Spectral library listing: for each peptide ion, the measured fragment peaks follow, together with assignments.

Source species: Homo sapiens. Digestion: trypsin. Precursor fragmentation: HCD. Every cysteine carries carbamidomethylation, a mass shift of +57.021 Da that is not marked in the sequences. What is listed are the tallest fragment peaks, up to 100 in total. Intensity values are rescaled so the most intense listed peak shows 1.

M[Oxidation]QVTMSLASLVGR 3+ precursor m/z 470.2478
m/z=111.0447 int=0.012
m/z=112.0875 int=0.031 assignment=R-NH3 immonium
m/z=115.0874 int=0.017
m/z=116.0711 int=0.060
m/z=120.0813 int=0.061
m/z=128.1077 int=0.011
m/z=129.0660 int=0.012
m/z=129.1024 int=0.114 assignment=internal VG-CO
m/z=130.0866 int=0.020
m/z=131.0818 int=0.020 assignment=internal AS-CO
m/z=136.0759 int=0.020
m/z=141.0665 int=0.013 assignment=internal AS-H2O
m/z=143.0825 int=0.013
m/z=147.1127 int=0.026
m/z=155.0814 int=0.019
m/z=157.0972 int=0.031 assignment=internal VG
m/z=157.1089 int=0.019 assignment=y1-H2O
m/z=158.0924 int=0.120 assignment=y1-NH3
m/z=159.0768 int=0.055 assignment=internal AS
m/z=161.0929 int=0.014
m/z=165.0691 int=0.070
m/z=172.1078 int=0.019
m/z=173.0915 int=0.011
m/z=173.1285 int=0.329 assignment=internal VT-CO
m/z=175.1188 int=0.308 assignment=y1
m/z=183.1126 int=0.021 assignment=internal VT-H2O
m/z=183.1486 int=0.012
m/z=185.1281 int=0.014 assignment=internal LA
m/z=185.1649 int=0.064 assignment=internal LV-CO
m/z=191.0824 int=0.012
m/z=195.0761 int=0.018
m/z=197.1286 int=0.013
m/z=201.1234 int=0.163 assignment=internal VT
m/z=212.1024 int=0.028 assignment=b2-CH4SO
m/z=213.1599 int=0.016 assignment=internal LV
m/z=215.1137 int=0.112 assignment=y2-NH3
m/z=228.1347 int=0.012 assignment=internal QV
m/z=232.1404 int=0.287 assignment=y2
m/z=254.1496 int=0.109
m/z=258.0903 int=0.011 assignment=b2-H2O
m/z=258.1441 int=0.021
m/z=259.0740 int=0.020 assignment=b2-NH3
m/z=268.1657 int=0.014
m/z=276.1009 int=0.207 assignment=b2
m/z=288.2014 int=0.012
m/z=292.1631 int=0.016
m/z=294.1448 int=0.022
m/z=302.1167 int=0.016
m/z=311.1700 int=0.074 assignment=b3-CH4SO
m/z=314.1817 int=0.075 assignment=y3-NH3
m/z=330.1466 int=0.026
m/z=331.2087 int=0.771 assignment=y3
m/z=338.6443 int=0.050
m/z=339.2325 int=0.015
m/z=347.1927 int=0.016
m/z=357.1590 int=0.022 assignment=b3-H2O
m/z=367.1914 int=0.015
m/z=375.1690 int=0.233 assignment=b3
m/z=381.1901 int=0.013
m/z=404.5769 int=0.019
m/z=410.2429 int=0.021
m/z=427.2683 int=0.024 assignment=y4-NH3
m/z=437.9522 int=0.024
m/z=441.1791 int=0.021
m/z=444.1940 int=0.023
m/z=444.2926 int=0.350 assignment=y4
m/z=458.2051 int=0.117 assignment=b4-H2O
m/z=476.2151 int=0.101 assignment=b4
m/z=501.3120 int=0.018
m/z=507.3280 int=0.014
m/z=513.3153 int=0.049 assignment=y5-H2O
m/z=514.3117 int=0.020
m/z=527.2283 int=0.079
m/z=529.3265 int=0.020
m/z=531.3253 int=1.000 assignment=y5
m/z=533.3255 int=0.090
m/z=541.3074 int=0.048
m/z=545.2363 int=0.028
m/z=555.3606 int=0.068
m/z=557.8384 int=0.164
m/z=582.8245 int=0.015
m/z=584.2670 int=0.022
m/z=584.3519 int=0.168 assignment=y6-H2O
m/z=589.2482 int=0.068 assignment=b5-H2O
m/z=590.2442 int=0.025
m/z=602.3624 int=0.532 assignment=y6
m/z=606.3618 int=0.102
m/z=607.2597 int=0.019 assignment=b5
m/z=608.2594 int=0.021
m/z=612.2770 int=0.020
m/z=613.2897 int=0.018
m/z=630.2875 int=0.020 assignment=b6-CH4SO
m/z=640.3102 int=0.021
m/z=644.3227 int=0.027
m/z=658.2684 int=0.080
m/z=676.2764 int=0.229 assignment=b6-H2O
m/z=694.2928 int=0.083 assignment=b6
m/z=697.4371 int=0.022 assignment=y7-H2O
m/z=715.4415 int=0.022 assignment=y7
m/z=784.4715 int=0.023 assignment=y8-H2O
Confidence: 0.99

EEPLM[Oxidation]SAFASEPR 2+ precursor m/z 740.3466
m/z=110.0719 int=0.089
m/z=120.0813 int=0.070 assignment=F immonium
m/z=129.1025 int=0.039
m/z=136.0763 int=0.114
m/z=153.8483 int=0.044
m/z=167.0558 int=0.056
m/z=175.1199 int=0.057 assignment=y1
m/z=183.1499 int=0.253
m/z=195.0774 int=0.038
m/z=201.1242 int=0.108
m/z=210.8689 int=0.042
m/z=211.1448 int=0.213
m/z=213.0876 int=0.087
m/z=229.1185 int=0.070
m/z=231.0984 int=0.097 assignment=a2
m/z=259.0935 int=0.082 assignment=b2
m/z=272.1735 int=0.431 assignment=y2
m/z=278.8522 int=0.044
m/z=283.1448 int=0.069
m/z=284.0117 int=0.160
m/z=299.0633 int=0.366
m/z=302.7058 int=0.048
m/z=303.1770 int=0.081
m/z=313.0258 int=0.096
m/z=326.1732 int=0.116
m/z=338.1362 int=0.081 assignment=b3-H2O
m/z=348.1895 int=0.048
m/z=358.1807 int=0.258 assignment=internal PLM[Oxidation]
m/z=359.0307 int=0.256
m/z=366.9339 int=0.057
m/z=423.2239 int=0.074
m/z=423.9329 int=0.056
m/z=466.9564 int=0.493
m/z=467.9590 int=0.539
m/z=468.9518 int=1.000
m/z=470.9484 int=0.290
m/z=485.1637 int=0.046
m/z=488.2529 int=0.096 assignment=y4
m/z=509.9947 int=0.055
m/z=559.2884 int=0.284 assignment=y5
m/z=579.3056 int=0.092 assignment=y11-CH4SO 2+
m/z=611.3030 int=0.943 assignment=y11 2+
m/z=663.3080 int=0.063
m/z=706.3601 int=0.391 assignment=y6
m/z=731.3716 int=0.068
m/z=768.3207 int=0.088
m/z=777.3911 int=0.264 assignment=y7
m/z=831.6277 int=0.055
m/z=839.3596 int=0.102
m/z=846.4075 int=0.239 assignment=y8-H2O
m/z=864.4246 int=0.475 assignment=y8
m/z=909.4915 int=0.066
m/z=947.4606 int=0.254 assignment=y9-CH4SO
m/z=960.4664 int=0.091
m/z=1011.4574 int=0.333 assignment=y9
m/z=1022.5136 int=0.114
m/z=1053.4803 int=0.079
m/z=1061.5459 int=0.211
m/z=1135.5876 int=0.072
m/z=1221.6117 int=0.067 assignment=y11
Confidence: 0.99